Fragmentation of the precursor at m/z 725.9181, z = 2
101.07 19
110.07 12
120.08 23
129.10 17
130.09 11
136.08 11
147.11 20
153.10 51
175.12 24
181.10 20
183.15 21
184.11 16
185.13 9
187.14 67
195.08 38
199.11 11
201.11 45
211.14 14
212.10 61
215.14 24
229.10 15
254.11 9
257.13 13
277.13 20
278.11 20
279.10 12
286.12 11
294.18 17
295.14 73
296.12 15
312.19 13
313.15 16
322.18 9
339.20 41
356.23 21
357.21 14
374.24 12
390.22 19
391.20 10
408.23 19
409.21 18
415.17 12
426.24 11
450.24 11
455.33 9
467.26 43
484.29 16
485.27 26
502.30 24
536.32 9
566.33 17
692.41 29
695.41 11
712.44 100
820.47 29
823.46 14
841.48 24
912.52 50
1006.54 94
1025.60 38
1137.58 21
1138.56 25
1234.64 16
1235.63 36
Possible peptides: {"NPTLLAEPIQQVK": "99%"}
Mods: none; Formula: C65H111N17O20; Mass error: +1.7 ppm; Bonds covered: 9 of 12; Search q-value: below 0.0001
Fragment ions: y1 (147.11) | y3 (374.24) | y4 (502.30) | y6 (712.44) | y7 (841.48) | y8 (912.52) | y9 (1025.60) | b2 (212.10) | b3 (313.15) | b4 (426.24) | y1-H2O (129.10) | y1-NH3 (130.09) | y3-H2O (356.23) | y3-NH3 (357.21) | y4-H2O (484.29) | y4-NH3 (485.27) | y6-NH3 (695.41) | y7-H2O (823.46) | b2-NH3 (195.08) | b3-H2O (295.14) | b4-H2O (408.23) | b4-NH3 (409.21) | a2 (184.11) | PIQ internal (339.20) | PIQQ internal (467.26) | PIQQV internal (566.33) | Imm-Q (101.07)
Likely also present: TLPMGEQGVVYVR (2+), giving y1 (175.12) | b2 (215.14) | b3 (312.19) | y4 (536.32) | y6 (692.41) | y7 (820.47) | y9 (1006.54) | y10 (1137.58)

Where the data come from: Experimental condition: material: cell pellet. Cleaved with trypsin. The instrument used was Q Exactive.